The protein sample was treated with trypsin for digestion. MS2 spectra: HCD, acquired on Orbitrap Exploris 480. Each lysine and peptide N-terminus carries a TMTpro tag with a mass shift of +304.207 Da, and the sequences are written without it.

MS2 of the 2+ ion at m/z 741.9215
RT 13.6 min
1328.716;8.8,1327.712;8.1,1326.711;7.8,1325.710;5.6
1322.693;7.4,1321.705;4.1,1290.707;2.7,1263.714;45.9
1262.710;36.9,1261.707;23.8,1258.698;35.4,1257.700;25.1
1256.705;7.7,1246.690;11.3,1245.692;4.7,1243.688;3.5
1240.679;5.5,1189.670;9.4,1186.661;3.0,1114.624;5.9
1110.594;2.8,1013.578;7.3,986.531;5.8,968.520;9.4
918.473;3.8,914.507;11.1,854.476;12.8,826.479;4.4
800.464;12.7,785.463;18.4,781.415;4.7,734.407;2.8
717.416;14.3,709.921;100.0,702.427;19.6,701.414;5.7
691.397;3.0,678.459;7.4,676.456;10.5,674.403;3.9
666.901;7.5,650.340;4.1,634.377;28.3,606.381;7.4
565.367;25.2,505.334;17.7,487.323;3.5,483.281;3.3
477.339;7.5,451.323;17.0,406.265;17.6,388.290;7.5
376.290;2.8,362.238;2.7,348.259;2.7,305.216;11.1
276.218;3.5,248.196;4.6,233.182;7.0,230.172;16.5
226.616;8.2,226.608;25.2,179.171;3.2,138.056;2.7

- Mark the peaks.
  305.216,tag ion
406.265,b1
451.323,y1
477.339,a2
487.323,b2-H2O
505.334,b2
565.367,y2
606.381,a3
634.377,b3
702.427,y3
709.921,p-CH4SO²⁺
717.416,b4-CH4SO
781.415,b4
785.463,y4-CH4SO
854.476,b5-CH4SO
914.507,y5-CH4SO
918.473,b5
968.520,b6-CH4SO
1013.578,y6-CH4SO

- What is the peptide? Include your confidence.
  TVEM[Oxidation]HNK
Match confidence: 99%